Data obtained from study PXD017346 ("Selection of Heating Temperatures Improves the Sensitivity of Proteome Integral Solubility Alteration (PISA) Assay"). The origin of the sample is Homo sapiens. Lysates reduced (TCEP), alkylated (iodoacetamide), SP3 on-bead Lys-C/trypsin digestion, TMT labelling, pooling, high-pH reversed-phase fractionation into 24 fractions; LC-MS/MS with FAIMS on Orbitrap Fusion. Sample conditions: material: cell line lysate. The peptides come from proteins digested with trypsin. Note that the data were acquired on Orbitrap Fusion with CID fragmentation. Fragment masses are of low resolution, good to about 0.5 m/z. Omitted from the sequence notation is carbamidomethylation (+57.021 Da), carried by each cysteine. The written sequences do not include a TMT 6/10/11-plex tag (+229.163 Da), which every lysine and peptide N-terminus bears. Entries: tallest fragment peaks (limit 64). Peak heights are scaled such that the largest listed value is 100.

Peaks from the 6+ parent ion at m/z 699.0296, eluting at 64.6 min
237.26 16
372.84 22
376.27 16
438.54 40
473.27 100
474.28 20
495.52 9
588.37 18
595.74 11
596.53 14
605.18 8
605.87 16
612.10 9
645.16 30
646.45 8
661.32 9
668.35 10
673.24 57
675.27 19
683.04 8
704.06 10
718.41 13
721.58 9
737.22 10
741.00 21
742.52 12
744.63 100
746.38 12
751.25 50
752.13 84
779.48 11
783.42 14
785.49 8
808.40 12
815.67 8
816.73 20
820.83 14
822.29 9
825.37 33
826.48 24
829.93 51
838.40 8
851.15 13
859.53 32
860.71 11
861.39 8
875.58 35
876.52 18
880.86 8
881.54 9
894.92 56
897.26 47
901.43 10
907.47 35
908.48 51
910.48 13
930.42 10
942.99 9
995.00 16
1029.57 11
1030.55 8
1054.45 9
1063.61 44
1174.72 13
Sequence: AGGVMVMPEGADTVSRPSPDYPMLPTIPLSAFSDPK
Certainty: high, 90%
Alternatives: none
Theoretical neutral mass: 4188.1351 Da | Error: -0.3 ppm | Backbone bonds with an ion: 10 of 35 | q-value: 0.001 | Taxon: Homo sapiens | Neutral mass: 4188.134 Da | Residues whose order the peaks leave open: A1-M5, P8-R16, S18-A31
Assigned peaks: y2 473.27, b6 744.63, b16²⁺ 894.92, b7 875.58, b5 645.16, y2 isotope 474.28, y4 675.27, b7 isotope 876.52, y3 588.37, y1 376.27, y2²⁺ 237.26, y5 822.29, b17²⁺ 942.99